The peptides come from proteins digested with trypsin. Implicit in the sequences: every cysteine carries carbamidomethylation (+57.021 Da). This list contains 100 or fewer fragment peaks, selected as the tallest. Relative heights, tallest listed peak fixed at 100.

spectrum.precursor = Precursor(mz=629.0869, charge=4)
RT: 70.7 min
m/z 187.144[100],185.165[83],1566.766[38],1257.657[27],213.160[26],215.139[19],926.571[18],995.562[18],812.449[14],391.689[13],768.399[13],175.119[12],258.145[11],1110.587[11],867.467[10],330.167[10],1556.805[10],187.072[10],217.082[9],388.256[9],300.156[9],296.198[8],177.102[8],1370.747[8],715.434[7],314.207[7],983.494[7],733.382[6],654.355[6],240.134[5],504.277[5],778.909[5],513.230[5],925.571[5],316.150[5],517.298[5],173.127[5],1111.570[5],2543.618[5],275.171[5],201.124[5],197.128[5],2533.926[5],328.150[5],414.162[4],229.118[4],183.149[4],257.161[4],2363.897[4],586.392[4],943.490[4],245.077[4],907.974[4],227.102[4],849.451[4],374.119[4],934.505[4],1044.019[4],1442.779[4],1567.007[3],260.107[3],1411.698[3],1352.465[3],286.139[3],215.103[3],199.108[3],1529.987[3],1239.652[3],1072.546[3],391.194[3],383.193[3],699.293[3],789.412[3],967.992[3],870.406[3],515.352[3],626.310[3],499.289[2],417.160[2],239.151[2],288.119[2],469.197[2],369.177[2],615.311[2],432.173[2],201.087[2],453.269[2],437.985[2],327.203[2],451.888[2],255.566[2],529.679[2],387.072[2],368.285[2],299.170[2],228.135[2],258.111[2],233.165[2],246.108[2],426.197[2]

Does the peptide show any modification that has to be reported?
No, none.

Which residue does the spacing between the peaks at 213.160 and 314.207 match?
A residue mass of 101.048, that of threonine (T), matches the observed gap of 101.047.

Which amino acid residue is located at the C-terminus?
The residue is lysine (K).

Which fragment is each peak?
275.171	y2
388.256	y3
517.298	y4
654.355	y5
768.399	y6
867.467	y7
995.562	y8
1110.587	y9
1257.657	y10
1370.747	y11
1556.805	y13
778.909	y13++
1044.019	y19++
213.160	b2
314.207	b3
1072.546	b11
257.161	y2-H2O
258.145	y2-NH3
499.289	y4-H2O
849.451	y7-H2O
1239.652	y10-H2O
296.198	b3-H2O
1111.570	b21-NH3++
185.165	a2
246.108	internal-SGT
286.139	internal-VDA
300.156	internal-IDA
316.150	internal-TVD
330.167	internal-TID
391.194	internal-FDK
504.277	internal-IFDK

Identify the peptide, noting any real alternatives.
VITIDASGTVDAIFDKVNHELQK
How sure: 0.99
Not ruled out: none close
Probable co-eluting peptide: SEAELTPETPLEAALALK (3+), giving b2 217.082, b3 288.119, b4 417.160, y5 515.352, y6 586.392, y7 715.434, y9 925.571